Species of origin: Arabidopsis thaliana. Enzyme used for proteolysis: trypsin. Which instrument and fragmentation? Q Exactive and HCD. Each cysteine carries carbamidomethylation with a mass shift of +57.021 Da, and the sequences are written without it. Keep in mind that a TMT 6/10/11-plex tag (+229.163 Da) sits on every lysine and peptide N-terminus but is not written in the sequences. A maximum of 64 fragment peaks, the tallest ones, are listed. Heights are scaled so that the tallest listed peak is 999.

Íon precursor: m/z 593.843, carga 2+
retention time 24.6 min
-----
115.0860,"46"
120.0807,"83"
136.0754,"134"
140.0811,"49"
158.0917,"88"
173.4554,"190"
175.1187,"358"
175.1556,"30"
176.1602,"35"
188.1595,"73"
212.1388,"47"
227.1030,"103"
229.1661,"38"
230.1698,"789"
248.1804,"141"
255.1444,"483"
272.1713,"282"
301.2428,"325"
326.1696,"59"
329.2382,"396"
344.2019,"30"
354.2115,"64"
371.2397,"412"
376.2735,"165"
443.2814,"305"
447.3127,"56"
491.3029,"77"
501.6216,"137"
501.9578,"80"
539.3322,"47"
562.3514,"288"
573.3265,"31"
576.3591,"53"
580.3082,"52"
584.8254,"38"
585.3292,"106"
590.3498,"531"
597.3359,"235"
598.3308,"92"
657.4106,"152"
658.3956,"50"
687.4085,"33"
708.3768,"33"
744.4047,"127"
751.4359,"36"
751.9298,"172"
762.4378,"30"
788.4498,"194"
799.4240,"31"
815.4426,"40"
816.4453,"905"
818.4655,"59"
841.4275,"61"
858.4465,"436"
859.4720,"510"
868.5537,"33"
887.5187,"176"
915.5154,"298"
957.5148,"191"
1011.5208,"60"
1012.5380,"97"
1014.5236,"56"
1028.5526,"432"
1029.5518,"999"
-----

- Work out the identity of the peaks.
  175.12 is y1 +R | 272.17 is y2 +P | 371.24 is y3 +V | 597.34 is y5 +PE | 744.40 is y6 +F | 858.45 is y7 +N | 329.24 is b1 +V | 443.28 is b2 +N | 590.35 is b3 +F | 687.41 is b4 +P | 816.45 is b5 +E | 915.52 is b6 +V | 158.09 is y1-NH3 | 255.14 is y2-NH3 | 354.21 is y3-NH3 | 580.31 is y5-NH3 | 841.43 is y7-NH3 | 573.33 is b3-NH3 | 799.42 is b5-NH3 | 301.24 is a1 | 562.35 is a3 | 788.45 is a5 | 887.52 is a6 | 585.33 is precursor-NH3^2+ | 227.10 is internal-PE | 326.17 is internal-PEV | 120.08 is imm(F) | 230.17 is tag ion

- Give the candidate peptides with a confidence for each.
  1) VNFPEVPR: 99%